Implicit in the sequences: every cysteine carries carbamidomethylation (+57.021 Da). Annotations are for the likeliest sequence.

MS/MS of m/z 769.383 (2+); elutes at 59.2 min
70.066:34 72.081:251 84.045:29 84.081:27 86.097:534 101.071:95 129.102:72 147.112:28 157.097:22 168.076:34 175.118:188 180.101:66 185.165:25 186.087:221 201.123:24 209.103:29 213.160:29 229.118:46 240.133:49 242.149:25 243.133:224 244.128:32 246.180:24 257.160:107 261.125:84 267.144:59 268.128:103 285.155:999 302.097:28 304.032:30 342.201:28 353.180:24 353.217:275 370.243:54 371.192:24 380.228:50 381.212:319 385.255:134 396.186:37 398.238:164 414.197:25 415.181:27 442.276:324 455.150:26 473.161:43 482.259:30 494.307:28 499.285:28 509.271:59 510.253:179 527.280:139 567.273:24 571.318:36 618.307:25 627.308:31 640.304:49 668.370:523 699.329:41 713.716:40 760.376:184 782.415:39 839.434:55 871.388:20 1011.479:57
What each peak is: 175.118 -> y1 | 385.255 -> y3 | 442.276 -> y4 | 571.318 -> y5 | 668.370 -> y6 | 782.415 -> y7 | 839.434 -> y8 | 1011.479 -> y10 | 627.308 -> y12^2+ | 186.087 -> b2 | 285.155 -> b3 | 398.238 -> b4 | 527.280 -> b5 | 699.329 -> b7 | 618.307 -> y12-H2O^2+ | 168.076 -> b2-H2O | 267.144 -> b3-H2O | 268.128 -> b3-NH3 | 380.228 -> b4-H2O | 381.212 -> b4-NH3 | 509.271 -> b5-H2O | 510.253 -> b5-NH3 | 567.273 -> b6-NH3 | 101.071 -> a1 | 257.160 -> a3 | 370.243 -> a4 | 499.285 -> a5 | 760.376 -> parent-H2O^2+ | 129.102 -> int. GV-CO | 157.097 -> int. GV | 185.165 -> int. VL-CO | 213.160 -> int. VL | 243.133 -> int. LE | 302.097 -> int. EGD | 342.201 -> int. VLE | 415.181 -> int. LEGD | 70.066 -> imm P | 72.081 -> imm V | 84.045 -> imm E-H2O | 86.097 -> imm L/I
Top candidate: QGVLEGDGNPEGPIR
Estimated confidence: 99%
Calculated monoisotopic mass: 1536.7532 Da
Matched intensity: 84%
Cleavages seen: 11 of 14
Taxon: Cryptococcus neoformans
Measured neutral mass: 1536.751 Da

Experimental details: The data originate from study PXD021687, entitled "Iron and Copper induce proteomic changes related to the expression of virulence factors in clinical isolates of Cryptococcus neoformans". The sample comes from Cryptococcus neoformans VNI. Cells were broken by bead beating in lysis buffer and the cytoplasmic extract was cleaned on a concentrator gel. Proteins were reduced, alkylated and digested in-gel with trypsin. Label-free nanoLC-MS/MS was run on an EASY-nLC1000 with a Q Exactive HF. The sample: strain: clinical isolate 2807 (VNI); material: cytoplasmic protein extract of yeast cells; medium: minimal medium. Peptides were produced with trypsin as the protease. Acquired on Q Exactive HF.